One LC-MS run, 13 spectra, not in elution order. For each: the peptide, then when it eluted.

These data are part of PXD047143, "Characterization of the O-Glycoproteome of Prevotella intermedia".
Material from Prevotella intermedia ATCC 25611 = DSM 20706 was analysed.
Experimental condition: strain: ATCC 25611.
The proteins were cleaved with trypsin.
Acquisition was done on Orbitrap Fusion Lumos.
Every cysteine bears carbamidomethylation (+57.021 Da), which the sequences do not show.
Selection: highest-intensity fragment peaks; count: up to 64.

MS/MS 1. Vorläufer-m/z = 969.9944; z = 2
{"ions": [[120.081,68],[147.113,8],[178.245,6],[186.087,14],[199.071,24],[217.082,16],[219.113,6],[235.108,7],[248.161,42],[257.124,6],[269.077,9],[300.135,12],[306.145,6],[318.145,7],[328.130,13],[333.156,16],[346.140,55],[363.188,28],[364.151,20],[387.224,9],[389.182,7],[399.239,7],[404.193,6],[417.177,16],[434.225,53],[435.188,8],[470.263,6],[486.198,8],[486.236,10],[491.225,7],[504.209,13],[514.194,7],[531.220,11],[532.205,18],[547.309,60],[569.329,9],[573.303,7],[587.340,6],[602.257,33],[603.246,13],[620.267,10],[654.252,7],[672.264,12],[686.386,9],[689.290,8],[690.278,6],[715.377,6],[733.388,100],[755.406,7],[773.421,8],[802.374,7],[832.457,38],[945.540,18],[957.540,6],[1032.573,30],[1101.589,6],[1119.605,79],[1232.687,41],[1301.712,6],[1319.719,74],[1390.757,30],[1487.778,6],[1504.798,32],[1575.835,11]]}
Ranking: {"ESFANASLSSLVWLADTK": "99%"}
What each peak is: 120.081: imm. F, 147.113: y1, 186.087: int AN, 199.071: b2-H2O, 217.082: b2, 219.113: int FA, 235.108: int SF, 248.161: y2, 257.124: int ANA, 306.145: int SFA, 333.156: int FAN, 346.140: b3-H2O, 363.188: y3, 364.151: b3, 387.224: int SSLV, 399.239: int LVW, 404.193: int FANA, 417.177: b4-H2O, 434.225: y4, 435.188: b4, 486.236: int WLAD, 531.220: b5-H2O, 532.205: b5-NH3, 547.309: y5, 602.257: b6-H2O, 603.246: b6-NH3, 620.267: b6, 689.290: b7-H2O, 690.278: b7-NH3, 715.377: y6-H2O, 733.388: y6, 802.374: b8-H2O, 832.457: y7, 945.540: y8, 1032.573: y9, 1101.589: y10-H2O, 1119.605: y10, 1232.687: y11, 1301.712: y12-H2O, 1319.719: y12, 1390.757: y13, 1504.798: y14, 1575.835: y15
Elution time: 54.9 minutes

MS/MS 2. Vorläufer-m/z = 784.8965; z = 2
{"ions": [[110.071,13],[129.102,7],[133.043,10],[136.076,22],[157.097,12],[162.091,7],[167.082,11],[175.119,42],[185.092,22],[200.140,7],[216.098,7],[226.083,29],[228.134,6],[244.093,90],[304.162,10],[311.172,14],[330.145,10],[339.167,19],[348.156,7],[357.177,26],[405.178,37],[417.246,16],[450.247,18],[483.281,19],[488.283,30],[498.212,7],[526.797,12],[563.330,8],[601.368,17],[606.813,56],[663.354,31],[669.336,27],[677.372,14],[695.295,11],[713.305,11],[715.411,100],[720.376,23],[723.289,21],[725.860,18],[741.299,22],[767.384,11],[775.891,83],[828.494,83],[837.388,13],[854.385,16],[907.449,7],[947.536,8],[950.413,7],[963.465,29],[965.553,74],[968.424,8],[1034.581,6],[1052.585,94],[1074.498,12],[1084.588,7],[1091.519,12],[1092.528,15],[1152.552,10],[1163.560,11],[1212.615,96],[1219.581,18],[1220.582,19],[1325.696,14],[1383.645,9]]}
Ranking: {"ENICSHINLALER": "99%"}
What each peak is: 110.071: imm. H, 133.043: imm. C(cam), 175.119: y1, 200.140: int NI-CO, 216.098: a2, 226.083: b2-H2O, 228.134: int NI, 244.093: b2, 304.162: y2, 339.167: b3-H2O, 357.177: b3, 417.246: y3, 483.281: y8^2, 488.283: y4, 498.212: int ICSH, 526.797: y9^2, 601.368: y5, 606.813: y10^2, 663.354: y11^2, 713.305: a6, 715.411: y6, 720.376: y12^2, 723.289: b6-H2O, 741.299: b6, 775.891: prec-H2O^2, 828.494: y7, 854.385: b7, 947.536: y8-H2O, 950.413: b8-H2O, 965.553: y8, 968.424: b8, 1034.581: y9-H2O, 1052.585: y9, 1152.552: b10, 1212.615: y10, 1325.696: y11
Elution time: 33.3 minutes

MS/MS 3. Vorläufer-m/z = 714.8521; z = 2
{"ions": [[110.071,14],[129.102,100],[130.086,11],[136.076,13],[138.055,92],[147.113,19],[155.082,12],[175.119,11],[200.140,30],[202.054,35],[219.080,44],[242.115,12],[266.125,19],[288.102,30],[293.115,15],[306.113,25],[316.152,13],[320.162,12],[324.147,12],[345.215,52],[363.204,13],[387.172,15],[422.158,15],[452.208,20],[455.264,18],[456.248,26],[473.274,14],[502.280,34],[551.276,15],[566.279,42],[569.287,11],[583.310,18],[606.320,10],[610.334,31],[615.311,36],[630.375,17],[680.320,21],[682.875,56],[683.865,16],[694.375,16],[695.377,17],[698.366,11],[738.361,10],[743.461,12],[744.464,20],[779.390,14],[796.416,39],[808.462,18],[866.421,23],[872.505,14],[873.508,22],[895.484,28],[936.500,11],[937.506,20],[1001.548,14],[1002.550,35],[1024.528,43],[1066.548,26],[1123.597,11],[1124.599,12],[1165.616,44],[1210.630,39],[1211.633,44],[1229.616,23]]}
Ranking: {"AM[Oxidation]SVEVWHQPTK": "99%"}
What each peak is: 110.071: imm. H, 129.102: y1-H2O, 130.086: y1-NH3, 147.113: y1, 155.082: b2-CH4SO, 219.080: b2, 242.115: b3-CH4SO, 288.102: b3-H2O, 306.113: b3, 316.152: int SVE, 345.215: y3, 387.172: b4-H2O, 452.208: int WHQ, 455.264: y4-H2O, 456.248: y4-NH3, 473.274: y4, 551.276: int VWHQ, 610.334: y5, 779.390: y6-NH3, 796.416: y6, 895.484: y7, 1024.528: y8, 1123.597: y9, 1124.599: y9 iso1, 1210.630: y10, 1211.633: y10 iso1
Likely co-fragmented peptide: AKYEELKPM[Oxidation]FR (2+, m/z 714.37): 175.119: y1, 200.140: b2, 363.204: b3, 566.279: y4, 694.375: y5, 936.500: y7
Elution time: 24.8 minutes

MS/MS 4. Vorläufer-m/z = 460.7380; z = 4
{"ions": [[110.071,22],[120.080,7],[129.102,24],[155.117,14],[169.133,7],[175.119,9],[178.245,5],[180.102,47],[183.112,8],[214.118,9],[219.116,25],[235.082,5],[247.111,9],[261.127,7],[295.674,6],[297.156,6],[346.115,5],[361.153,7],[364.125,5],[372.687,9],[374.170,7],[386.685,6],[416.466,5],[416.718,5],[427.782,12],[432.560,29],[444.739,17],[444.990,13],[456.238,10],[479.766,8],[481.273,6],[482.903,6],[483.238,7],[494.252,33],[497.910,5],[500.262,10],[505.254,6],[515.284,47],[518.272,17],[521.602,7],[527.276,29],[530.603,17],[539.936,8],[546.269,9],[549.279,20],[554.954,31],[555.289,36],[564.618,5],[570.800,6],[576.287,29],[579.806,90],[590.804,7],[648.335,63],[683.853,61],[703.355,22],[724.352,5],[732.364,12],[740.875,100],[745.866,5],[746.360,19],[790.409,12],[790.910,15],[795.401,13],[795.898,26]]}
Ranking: {"IM[Oxidation]VNAHEAVRPTGLCR": "99%"}
What each peak is: 110.071: imm. H, 175.119: y1, 214.118: int VN, 219.116: int M[Oxidation]V-CO, 247.111: int M[Oxidation]V, 261.127: b2, 361.153: int M[Oxidation]VN, 432.560: y11^3, 444.739: prec-CH4SO^4, 444.990: prec-CH4SO^4 iso1, 456.238: y12^3, 479.766: y8^2, 481.273: b5-CH4SO, 494.252: y13^3, 505.254: y4, 515.284: y9^2, 527.276: y14^3, 570.800: y10-H2O^2, 576.287: y15^3, 579.806: y10^2, 648.335: y11^2, 683.853: y12^2, 703.355: y6, 732.364: y13-NH3^2, 740.875: y13^2, 790.409: y14^2, 790.910: y14^2 iso1
Elution time: 25.1 minutes

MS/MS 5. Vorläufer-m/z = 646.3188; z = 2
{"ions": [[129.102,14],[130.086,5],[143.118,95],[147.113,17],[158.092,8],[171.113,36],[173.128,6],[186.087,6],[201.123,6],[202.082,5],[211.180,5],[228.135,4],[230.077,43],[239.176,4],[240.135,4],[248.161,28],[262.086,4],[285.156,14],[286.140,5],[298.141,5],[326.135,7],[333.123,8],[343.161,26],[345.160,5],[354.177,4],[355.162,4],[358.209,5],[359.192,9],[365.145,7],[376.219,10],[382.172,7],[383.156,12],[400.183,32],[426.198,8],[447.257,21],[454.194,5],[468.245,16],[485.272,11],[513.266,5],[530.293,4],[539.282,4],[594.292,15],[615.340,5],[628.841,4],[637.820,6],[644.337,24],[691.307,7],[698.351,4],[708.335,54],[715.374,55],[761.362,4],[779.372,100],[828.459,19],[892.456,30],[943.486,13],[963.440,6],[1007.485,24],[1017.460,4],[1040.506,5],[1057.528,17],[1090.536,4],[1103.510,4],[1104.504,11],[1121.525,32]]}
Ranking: {"GINDLANM[Oxidation]AQTK": "99%"}
What each peak is: 129.102: y1-H2O, 130.086: y1-NH3, 143.118: a2, 147.113: y1, 158.092: int AN-CO, 171.113: b2, 186.087: int AN, 202.082: int ND-CO, 228.135: int IN, 230.077: int ND, 248.161: y2, 262.086: int NM[Oxidation], 285.156: b3, 333.123: int ANM[Oxidation], 343.161: int IND, 358.209: y3-H2O, 359.192: y3-NH3, 376.219: y3, 382.172: b4-H2O, 383.156: b4-NH3, 400.183: b4, 447.257: y4, 485.272: a5, 513.266: b5, 530.293: y5-CH4SO, 594.292: y5, 644.337: y6-CH4SO, 691.307: y6-NH3, 698.351: b7, 708.335: y6, 715.374: y7-CH4SO, 761.362: y7-H2O, 779.372: y7, 828.459: y8-CH4SO, 892.456: y8, 943.486: y9-CH4SO, 1007.485: y9, 1057.528: y10-CH4SO, 1103.510: y10-H2O, 1104.504: y10-NH3, 1121.525: y10
Elution time: 26.8 minutes

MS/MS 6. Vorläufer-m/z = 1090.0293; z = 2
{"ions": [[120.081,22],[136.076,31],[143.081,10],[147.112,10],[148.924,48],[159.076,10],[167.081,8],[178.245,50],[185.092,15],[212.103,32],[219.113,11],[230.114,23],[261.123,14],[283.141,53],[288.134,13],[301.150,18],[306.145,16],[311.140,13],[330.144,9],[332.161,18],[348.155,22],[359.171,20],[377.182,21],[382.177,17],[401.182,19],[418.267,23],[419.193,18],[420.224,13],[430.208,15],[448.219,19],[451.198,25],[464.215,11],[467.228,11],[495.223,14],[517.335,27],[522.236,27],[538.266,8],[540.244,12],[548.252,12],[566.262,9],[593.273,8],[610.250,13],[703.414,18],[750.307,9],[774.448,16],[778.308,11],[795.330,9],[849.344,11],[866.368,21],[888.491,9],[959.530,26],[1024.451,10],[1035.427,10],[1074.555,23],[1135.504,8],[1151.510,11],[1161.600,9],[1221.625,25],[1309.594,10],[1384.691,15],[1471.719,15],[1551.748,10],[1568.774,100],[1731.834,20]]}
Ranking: {"AASAFYPSYFDANAWVSAIK": "99%"}
What each peak is: 120.081: imm. F, 136.076: imm. Y, 143.081: b2, 147.112: y1, 159.076: int AS, 167.081: int PS-H2O, 185.092: int PS, 212.103: b3-H2O, 219.113: int AF, 230.114: b3, 261.123: int YP, 283.141: b4-H2O, 288.134: int SAF-H2O, 301.150: b4, 306.145: int SAF, 311.140: int FY, 330.144: int YPS-H2O, 348.155: int YPS, 377.182: int ASAF, 382.177: int AFY, 418.267: y4, 420.224: a5, 430.208: b5-H2O, 448.219: b5, 495.223: int FYPS, 517.335: y5, 593.273: b6-H2O, 610.250: int PSYFD, 703.414: y6, 774.448: y7, 888.491: y8, 959.530: y9, 1074.555: y10, 1221.625: y11, 1384.691: y12, 1471.719: y13, 1551.748: y14-NH3, 1568.774: y14, 1731.834: y15
Elution time: 54.5 minutes

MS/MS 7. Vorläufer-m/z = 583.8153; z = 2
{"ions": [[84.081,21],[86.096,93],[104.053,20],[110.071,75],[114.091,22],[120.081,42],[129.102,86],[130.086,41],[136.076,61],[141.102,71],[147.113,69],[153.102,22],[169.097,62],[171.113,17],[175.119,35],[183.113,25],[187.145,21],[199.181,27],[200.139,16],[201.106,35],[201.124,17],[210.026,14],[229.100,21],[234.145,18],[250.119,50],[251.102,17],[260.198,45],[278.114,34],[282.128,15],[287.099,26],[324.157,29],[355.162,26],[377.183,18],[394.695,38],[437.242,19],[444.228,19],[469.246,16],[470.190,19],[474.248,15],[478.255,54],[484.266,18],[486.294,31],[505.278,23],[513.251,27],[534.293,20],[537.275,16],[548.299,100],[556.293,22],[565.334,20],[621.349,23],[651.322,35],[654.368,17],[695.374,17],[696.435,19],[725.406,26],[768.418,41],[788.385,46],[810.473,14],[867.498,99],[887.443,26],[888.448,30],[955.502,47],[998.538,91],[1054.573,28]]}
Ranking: {"APMGNLPPELK": "99%"}
What each peak is: 84.081: imm. K-NH3, 86.096: imm. L/I, 104.053: imm. M, 129.102: y1-H2O, 130.086: y1-NH3, 141.102: a2, 147.113: y1, 169.097: b2, 260.198: y2, 282.128: b3-H2O, 324.157: int PPE, 437.242: int LPPE, 486.294: y4, 513.251: int PMGNL, 548.299: y10^2, 565.334: y5-H2O, 696.435: y6, 810.473: y7, 867.498: y8, 998.538: y9
Elution time: 33.1 minutes

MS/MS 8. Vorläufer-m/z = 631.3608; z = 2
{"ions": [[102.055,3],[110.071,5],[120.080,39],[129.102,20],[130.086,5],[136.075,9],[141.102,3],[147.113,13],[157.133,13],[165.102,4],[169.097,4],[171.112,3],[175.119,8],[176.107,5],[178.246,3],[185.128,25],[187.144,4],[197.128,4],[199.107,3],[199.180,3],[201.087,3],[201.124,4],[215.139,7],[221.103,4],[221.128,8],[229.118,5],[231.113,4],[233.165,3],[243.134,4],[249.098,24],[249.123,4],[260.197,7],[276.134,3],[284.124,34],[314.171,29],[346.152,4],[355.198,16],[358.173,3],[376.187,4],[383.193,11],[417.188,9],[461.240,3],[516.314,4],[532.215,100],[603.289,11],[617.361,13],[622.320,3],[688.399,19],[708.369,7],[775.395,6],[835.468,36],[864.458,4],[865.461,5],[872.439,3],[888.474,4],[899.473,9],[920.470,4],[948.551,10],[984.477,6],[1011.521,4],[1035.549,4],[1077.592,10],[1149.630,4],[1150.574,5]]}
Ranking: {"LAEIFATQQLK": "99%"}
What each peak is: 102.055: imm. E, 120.080: imm. F, 129.102: y1-H2O, 130.086: y1-NH3, 147.113: y1, 157.133: a2, 185.128: b2, 260.197: y2, 314.171: b3, 358.173: int TQQ, 461.240: int AEIF, 516.314: y4, 617.361: y5, 688.399: y6, 835.468: y7, 948.551: y8, 1077.592: y9
Likely co-fragmented peptide: IDFINQTGDLK (2+, m/z 632.33): 229.118: b2, 376.187: b3, 775.395: y7, 888.474: y8, 1035.549: y9, 1150.574: y10
Elution time: 38.0 minutes

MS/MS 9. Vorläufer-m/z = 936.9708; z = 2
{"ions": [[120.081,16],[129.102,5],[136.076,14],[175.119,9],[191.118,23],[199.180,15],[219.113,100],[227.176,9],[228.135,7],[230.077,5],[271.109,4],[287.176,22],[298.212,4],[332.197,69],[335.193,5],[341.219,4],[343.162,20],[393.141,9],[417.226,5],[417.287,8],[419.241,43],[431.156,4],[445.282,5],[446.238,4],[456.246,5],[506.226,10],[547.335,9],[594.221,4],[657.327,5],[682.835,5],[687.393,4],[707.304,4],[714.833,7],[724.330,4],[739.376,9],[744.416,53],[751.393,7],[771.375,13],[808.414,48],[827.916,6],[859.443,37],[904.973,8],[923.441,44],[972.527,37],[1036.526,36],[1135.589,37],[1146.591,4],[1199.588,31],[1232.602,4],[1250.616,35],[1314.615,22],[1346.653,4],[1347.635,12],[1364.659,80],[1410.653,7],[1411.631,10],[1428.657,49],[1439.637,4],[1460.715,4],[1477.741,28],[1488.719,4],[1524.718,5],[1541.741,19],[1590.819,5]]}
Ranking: {"FAIINDYLDGGM[Oxidation]KPFR": "99%"}
What each peak is: 120.081: imm. F, 136.076: imm. Y, 175.119: y1, 191.118: a2, 199.180: int II-CO, 219.113: b2, 227.176: int II, 228.135: int IN, 230.077: int ND, 298.212: int AII, 332.197: b3, 341.219: int IIN, 343.162: int IND, 393.141: int NDY, 417.287: a4, 419.241: y3, 445.282: b4, 456.246: int IIND, 506.226: int INDY, 547.335: y4, 657.327: b6-NH3, 682.835: y12-CH4SO^2, 687.393: y6-CH4SO, 714.833: y12^2, 739.376: y13-CH4SO^2, 744.416: y7-CH4SO, 751.393: y6, 771.375: y13^2, 808.414: y7, 827.916: y14^2, 859.443: y8-CH4SO, 904.973: prec-CH4SO^2, 923.441: y8, 972.527: y9-CH4SO, 1036.526: y9, 1135.589: y10-CH4SO, 1199.588: y10, 1250.616: y11-CH4SO, 1314.615: y11, 1364.659: y12-CH4SO, 1410.653: y12-H2O, 1411.631: y12-NH3, 1428.657: y12, 1477.741: y13-CH4SO, 1524.718: y13-NH3, 1541.741: y13, 1590.819: y14-CH4SO
Elution time: 42.9 minutes

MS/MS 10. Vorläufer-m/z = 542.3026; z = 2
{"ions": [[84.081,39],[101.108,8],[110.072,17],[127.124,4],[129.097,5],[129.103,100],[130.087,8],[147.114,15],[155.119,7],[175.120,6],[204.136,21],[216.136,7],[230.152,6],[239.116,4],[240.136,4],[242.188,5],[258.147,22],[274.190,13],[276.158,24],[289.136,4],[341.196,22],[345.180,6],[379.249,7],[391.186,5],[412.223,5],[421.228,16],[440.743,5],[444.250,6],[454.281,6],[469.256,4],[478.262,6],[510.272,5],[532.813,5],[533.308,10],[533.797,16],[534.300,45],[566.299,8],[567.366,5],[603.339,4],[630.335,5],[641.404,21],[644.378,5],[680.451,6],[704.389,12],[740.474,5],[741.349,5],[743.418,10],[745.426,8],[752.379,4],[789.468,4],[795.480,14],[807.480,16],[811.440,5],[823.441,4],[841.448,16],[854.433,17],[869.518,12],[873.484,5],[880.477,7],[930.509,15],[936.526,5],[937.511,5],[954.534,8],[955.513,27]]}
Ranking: {"KCDILIHGK": "99%"}
What each peak is: 84.081: imm. K-NH3, 101.108: a1, 110.072: imm. H, 129.103: y1-H2O, 130.087: y1-NH3, 147.114: y1, 204.136: y2, 289.136: b2, 341.196: y3, 440.743: b7^2, 454.281: y4, 469.256: b8^2, 478.262: y8^2, 533.797: prec-NH3^2, 567.366: y5, 630.335: b5, 680.451: y6, 743.418: b6, 795.480: y7, 880.477: b7, 955.513: y8
Likely co-fragmented peptide: KLHTLVDEK (2+, m/z 541.81): 242.188: b2, 276.158: y2, 379.249: b3, 391.186: y3, 603.339: y5, 704.389: y6, 807.480: b7, 841.448: y7, 936.526: b8, 954.534: y8
Elution time: 20.4 minutes

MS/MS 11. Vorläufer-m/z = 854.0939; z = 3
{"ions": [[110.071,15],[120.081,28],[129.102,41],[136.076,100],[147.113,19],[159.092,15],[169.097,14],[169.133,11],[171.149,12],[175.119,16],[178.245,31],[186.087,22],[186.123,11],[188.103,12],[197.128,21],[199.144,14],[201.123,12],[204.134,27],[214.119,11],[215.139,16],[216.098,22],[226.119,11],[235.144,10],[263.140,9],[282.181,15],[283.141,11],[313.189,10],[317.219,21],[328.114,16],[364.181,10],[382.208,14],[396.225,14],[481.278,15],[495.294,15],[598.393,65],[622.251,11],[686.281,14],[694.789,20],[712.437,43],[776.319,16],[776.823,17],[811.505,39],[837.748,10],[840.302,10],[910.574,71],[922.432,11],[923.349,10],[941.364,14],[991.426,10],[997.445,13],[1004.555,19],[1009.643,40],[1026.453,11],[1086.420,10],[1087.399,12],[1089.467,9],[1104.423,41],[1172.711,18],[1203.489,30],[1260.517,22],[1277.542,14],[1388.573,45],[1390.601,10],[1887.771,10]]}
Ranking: {"NTDEENHTYVGQYVVVNPAIIGK": "99%"}
What each peak is: 110.071: imm. H, 129.102: y1-H2O, 136.076: imm. Y, 147.113: y1, 169.097: int PA, 171.149: int VV-CO, 186.087: int GQ, 186.123: y2-H2O, 188.103: a2, 199.144: int VV, 204.134: y2, 214.119: int VN, 216.098: b2, 235.144: int YV-CO, 263.140: int YV, 282.181: int PAI, 283.141: int NPA, 313.189: int VVN, 317.219: y3, 382.208: int VNPA, 396.225: int NPAI, 598.393: y6, 622.251: b11-NH3^2, 686.281: b12-NH3^2, 694.789: b12^2, 712.437: y7, 776.319: b13^2, 776.823: b13^2 iso1, 811.505: y8, 910.574: y9, 923.349: b8-H2O, 941.364: b8, 1009.643: y10, 1086.420: b9-H2O, 1087.399: b9-NH3, 1104.423: b9, 1172.711: y11, 1203.489: b10, 1260.517: b11, 1388.573: b12
Elution time: 41.7 minutes

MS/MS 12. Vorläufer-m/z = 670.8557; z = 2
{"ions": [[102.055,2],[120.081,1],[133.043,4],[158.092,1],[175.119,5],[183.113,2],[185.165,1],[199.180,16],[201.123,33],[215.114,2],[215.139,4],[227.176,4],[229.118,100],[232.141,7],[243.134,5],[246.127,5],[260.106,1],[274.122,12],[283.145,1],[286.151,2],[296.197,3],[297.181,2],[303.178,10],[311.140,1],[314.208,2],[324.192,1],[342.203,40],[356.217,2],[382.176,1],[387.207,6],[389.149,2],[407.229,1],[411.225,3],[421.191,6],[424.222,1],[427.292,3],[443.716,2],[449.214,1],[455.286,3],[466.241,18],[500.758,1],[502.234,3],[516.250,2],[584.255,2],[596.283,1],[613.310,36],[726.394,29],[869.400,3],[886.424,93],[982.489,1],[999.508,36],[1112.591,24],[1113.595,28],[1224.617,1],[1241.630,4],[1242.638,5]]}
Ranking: {"VELICLFYAGR": "99%"}
What each peak is: 102.055: imm. E, 120.081: imm. F, 133.043: imm. C(cam), 158.092: y1-NH3, 175.119: y1, 199.180: int LI-CO, 201.123: a2, 215.114: y2-NH3, 215.139: int EL-CO, 227.176: int LI, 229.118: b2, 232.141: y2, 243.134: int EL, 246.127: int IC-CO, 274.122: int IC, 283.145: int FY-CO, 286.151: y3-NH3, 303.178: y3, 311.140: int FY, 314.208: a3, 324.192: b3-H2O, 342.203: b3, 356.217: int ELI, 382.176: int FYA, 387.207: int LIC, 421.191: int CLF, 424.222: int LFY, 427.292: a4, 443.716: y7^2, 449.214: y4-NH3, 455.286: b4, 466.241: y4, 516.250: int ELIC, 584.255: int CLFY, 596.283: y5-NH3, 613.310: y5, 726.394: y6, 869.400: y7-NH3, 886.424: y7, 982.489: y8-NH3, 999.508: y8, 1112.591: y9, 1113.595: y9 iso1, 1224.617: y10-NH3, 1241.630: y10, 1242.638: y10 iso1
Elution time: 50.4 minutes

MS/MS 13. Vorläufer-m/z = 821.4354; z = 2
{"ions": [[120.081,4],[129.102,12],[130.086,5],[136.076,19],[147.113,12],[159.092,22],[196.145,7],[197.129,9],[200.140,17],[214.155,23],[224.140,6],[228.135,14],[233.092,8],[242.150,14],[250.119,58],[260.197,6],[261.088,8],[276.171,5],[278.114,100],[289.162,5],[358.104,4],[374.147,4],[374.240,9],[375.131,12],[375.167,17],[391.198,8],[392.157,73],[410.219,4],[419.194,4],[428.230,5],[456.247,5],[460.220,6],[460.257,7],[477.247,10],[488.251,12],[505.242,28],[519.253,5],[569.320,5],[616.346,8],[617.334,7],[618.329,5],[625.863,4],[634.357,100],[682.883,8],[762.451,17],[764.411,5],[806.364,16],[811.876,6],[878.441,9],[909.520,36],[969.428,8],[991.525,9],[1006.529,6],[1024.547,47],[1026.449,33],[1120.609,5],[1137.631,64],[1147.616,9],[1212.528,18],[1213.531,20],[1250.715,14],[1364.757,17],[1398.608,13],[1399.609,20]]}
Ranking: {"NYNIIDFKPYNIK": "99%"}
What each peak is: 120.081: imm. F, 129.102: y1-H2O, 130.086: y1-NH3, 136.076: imm. Y, 147.113: y1, 200.140: int NI-CO, 228.135: int NI, 250.119: a2, 260.197: y2, 261.088: b2-NH3, 276.171: int FK, 278.114: b2, 374.147: b3-H2O, 374.240: y3, 375.131: b3-NH3, 375.167: int PYN, 391.198: int YNI, 392.157: b3, 456.247: int NIID, 477.247: a4, 488.251: int DFKP, 505.242: b4, 569.320: y9^2, 617.334: y5-NH3, 618.329: b5, 625.863: y10^2, 634.357: y5, 682.883: y11^2, 762.451: y6, 764.411: y12^2, 909.520: y7, 1006.529: y8-H2O, 1024.547: y8, 1120.609: y9-NH3, 1137.631: y9, 1250.715: y10, 1364.757: y11
Elution time: 39.8 minutes